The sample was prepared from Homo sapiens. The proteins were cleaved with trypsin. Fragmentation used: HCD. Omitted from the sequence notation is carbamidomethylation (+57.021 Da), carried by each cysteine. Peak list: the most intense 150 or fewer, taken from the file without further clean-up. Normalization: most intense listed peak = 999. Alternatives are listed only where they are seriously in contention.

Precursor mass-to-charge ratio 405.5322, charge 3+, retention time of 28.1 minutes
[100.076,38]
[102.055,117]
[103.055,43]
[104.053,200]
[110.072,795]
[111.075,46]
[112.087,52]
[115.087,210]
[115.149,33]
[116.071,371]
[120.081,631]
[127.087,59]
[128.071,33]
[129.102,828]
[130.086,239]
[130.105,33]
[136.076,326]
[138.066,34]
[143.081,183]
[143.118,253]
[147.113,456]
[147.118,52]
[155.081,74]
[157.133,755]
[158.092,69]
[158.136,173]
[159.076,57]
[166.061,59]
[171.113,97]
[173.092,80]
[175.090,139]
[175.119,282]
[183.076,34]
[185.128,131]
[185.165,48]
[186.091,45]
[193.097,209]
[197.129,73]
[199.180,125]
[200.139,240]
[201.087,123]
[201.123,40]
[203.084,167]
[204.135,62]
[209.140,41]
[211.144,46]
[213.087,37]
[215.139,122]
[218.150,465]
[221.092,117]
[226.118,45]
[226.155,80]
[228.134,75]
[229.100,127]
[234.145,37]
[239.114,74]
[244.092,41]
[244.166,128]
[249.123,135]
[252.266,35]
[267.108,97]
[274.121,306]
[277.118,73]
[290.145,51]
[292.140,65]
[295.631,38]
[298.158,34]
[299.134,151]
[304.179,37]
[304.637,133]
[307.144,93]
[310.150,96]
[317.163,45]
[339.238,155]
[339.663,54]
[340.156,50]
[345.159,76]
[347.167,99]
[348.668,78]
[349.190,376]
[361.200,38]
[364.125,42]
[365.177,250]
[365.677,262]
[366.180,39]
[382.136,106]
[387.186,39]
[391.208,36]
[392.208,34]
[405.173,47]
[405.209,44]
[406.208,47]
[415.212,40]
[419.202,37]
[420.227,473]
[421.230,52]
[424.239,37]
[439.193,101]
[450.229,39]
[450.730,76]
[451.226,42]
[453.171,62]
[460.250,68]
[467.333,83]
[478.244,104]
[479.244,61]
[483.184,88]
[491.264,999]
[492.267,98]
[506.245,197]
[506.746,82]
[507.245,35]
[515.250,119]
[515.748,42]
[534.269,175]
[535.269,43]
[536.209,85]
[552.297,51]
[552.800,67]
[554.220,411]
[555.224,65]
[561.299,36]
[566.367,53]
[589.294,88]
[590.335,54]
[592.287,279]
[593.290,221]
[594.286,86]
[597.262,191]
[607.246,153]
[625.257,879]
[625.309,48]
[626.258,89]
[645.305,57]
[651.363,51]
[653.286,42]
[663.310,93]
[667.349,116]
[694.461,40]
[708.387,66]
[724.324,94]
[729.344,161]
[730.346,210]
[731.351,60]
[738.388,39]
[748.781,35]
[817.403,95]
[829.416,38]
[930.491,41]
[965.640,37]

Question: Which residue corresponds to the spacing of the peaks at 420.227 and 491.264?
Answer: The residue mass of alanine (A) is 71.037, which matches the gap of 71.037.

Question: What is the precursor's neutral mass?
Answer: The neutral mass is 1213.575 Da, from (m/z − 1.00728) × 3.

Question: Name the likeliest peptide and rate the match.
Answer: ATHEDAVAAMAK
How sure: 0.99

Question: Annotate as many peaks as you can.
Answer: 102.055 (imm E) | 104.053 (imm M) | 110.072 (imm H) | 111.075 (imm H isotope) | 129.102 (y1-H2O) | 130.086 (y1-NH3) | 130.105 (y1-H2O isotope) | 147.113 (y1) | 155.081 (b2-H2O) | 173.092 (b2) | 200.139 (y2-H2O) | 201.123 (y2-NH3) | 218.150 (y2) | 274.121 (int AAM) | 292.140 (b3-H2O) | 310.150 (b3) | 345.159 (int AAMA) | 349.190 (y3) | 364.125 (int HED-H2O) | 382.136 (int HED) | 420.227 (y4) | 421.230 (y4 isotope) | 439.193 (b4) | 453.171 (int HEDA) | 483.184 (int THED) | 491.264 (y5) | 492.267 (y5 isotope) | 536.209 (b5-H2O) | 554.220 (b5) | 555.224 (b5 isotope) | 590.335 (y6) | 597.262 (a6) | 607.246 (b6-H2O) | 625.257 (b6) | 626.258 (b6 isotope) | 724.324 (b7)

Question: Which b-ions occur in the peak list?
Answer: b2, b3, b4, b5, b6 and b7.

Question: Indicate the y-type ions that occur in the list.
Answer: y1, y2, y3, y4, y5 and y6.

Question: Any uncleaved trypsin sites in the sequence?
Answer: None.